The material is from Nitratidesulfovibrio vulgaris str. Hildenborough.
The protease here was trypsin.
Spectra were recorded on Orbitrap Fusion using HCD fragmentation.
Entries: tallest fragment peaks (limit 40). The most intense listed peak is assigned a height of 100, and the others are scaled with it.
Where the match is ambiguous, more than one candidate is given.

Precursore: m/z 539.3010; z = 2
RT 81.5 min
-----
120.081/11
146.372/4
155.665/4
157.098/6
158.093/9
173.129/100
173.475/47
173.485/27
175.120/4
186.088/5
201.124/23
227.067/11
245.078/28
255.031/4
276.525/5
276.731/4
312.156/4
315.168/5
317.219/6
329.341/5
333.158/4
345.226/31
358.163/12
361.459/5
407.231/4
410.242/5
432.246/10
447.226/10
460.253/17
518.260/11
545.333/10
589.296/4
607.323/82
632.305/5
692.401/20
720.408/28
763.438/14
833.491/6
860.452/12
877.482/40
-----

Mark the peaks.
317.219 -> y3+, 432.246 -> y4+, 545.333 -> y5+, 692.401 -> y6+, 763.438 -> y7+, 877.482 -> y8+, 201.124 -> b2+, 315.168 -> b3+, 860.452 -> y8-NH3+, 173.129 -> a2+, 333.158 -> int. NAF, 447.226 -> int. AFLD, 120.081 -> immonium F

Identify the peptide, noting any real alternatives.
1) SLNAFLDAVK | 0.99
Likely interfering peptide: EDLIFDLGR, charge 2, m/z 539.28; its peaks: 175.120 -> y1+, 245.078 -> b2+, 345.226 -> y3+, 358.163 -> b3+, 460.253 -> y4+, 607.323 -> y5+, 720.408 -> y6+, 833.491 -> y7+